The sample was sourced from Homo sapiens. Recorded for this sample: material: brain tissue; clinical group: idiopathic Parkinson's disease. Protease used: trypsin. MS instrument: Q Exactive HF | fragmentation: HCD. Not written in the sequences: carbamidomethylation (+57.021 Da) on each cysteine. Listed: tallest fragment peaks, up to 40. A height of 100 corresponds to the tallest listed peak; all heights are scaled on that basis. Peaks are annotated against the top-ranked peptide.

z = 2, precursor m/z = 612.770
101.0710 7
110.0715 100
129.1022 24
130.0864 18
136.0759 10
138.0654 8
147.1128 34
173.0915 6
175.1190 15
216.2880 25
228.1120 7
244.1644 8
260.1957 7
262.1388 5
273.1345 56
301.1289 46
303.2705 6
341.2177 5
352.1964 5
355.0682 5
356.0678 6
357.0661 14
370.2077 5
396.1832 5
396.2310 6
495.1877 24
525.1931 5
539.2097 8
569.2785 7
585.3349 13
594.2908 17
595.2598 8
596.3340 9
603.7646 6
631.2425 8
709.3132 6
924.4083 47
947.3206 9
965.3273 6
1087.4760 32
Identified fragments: 147.11 is y1 +K, 260.20 is y2 +I, 594.29 is y5 +CSS, 709.31 is y6 +D, 924.41 is y8 +SQ, 1087.48 is y9 +Y, 301.13 is b2 +HY, 631.24 is b5 +SQD, 965.33 is b8 +CSS, 129.10 is y1-H2O, 130.09 is y1-NH3, 947.32 is b8-H2O, 273.13 is a2, 603.76 is prec-H2O^2, 101.07 is immonium Q, 110.07 is immonium H, 136.08 is immonium Y
Top hit: HYSQDCSSIK
Conf.: high
Runners-up: none in contention
Molecular formula: C50H77N15O19S | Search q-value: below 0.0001 | Precursor neutral mass: 1223.525 Da